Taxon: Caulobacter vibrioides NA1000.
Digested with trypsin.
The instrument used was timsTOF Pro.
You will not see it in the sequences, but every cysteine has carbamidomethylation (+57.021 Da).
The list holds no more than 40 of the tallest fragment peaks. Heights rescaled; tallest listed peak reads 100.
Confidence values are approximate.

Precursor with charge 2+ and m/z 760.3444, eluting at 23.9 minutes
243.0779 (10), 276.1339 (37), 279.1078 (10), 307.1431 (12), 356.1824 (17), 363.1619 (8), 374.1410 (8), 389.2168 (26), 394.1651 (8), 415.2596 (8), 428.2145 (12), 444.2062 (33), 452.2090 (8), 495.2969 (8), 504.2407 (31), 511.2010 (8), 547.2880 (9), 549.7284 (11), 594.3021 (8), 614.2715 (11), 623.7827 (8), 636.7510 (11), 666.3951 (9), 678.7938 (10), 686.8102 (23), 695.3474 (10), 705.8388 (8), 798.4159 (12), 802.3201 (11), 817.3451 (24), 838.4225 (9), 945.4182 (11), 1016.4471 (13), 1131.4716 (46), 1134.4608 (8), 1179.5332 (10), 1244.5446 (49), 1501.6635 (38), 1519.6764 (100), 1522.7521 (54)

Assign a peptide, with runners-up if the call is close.
FQIN[Deamidated]AQNCVHCK, 99%

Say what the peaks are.
* 1519.6764 = prec
* 1244.5446 = y10
* 1131.4716 = y9
* 276.1339 = b2
* 444.2062 = y3
* 504.2407 = b4
* 389.2168 = b3
* 817.3451 = y6
* 686.8102 = y11^2+
* 1016.4471 = y8
* 428.2145 = int(QIN[Deamidated]A)
* 307.1431 = y2
* 614.2715 = y10-NH3^2+
* 945.4182 = y7

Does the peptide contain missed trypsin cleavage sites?
It has none.

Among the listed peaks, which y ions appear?
y2, y3, y6, y7, y8, y9, y10 and y11.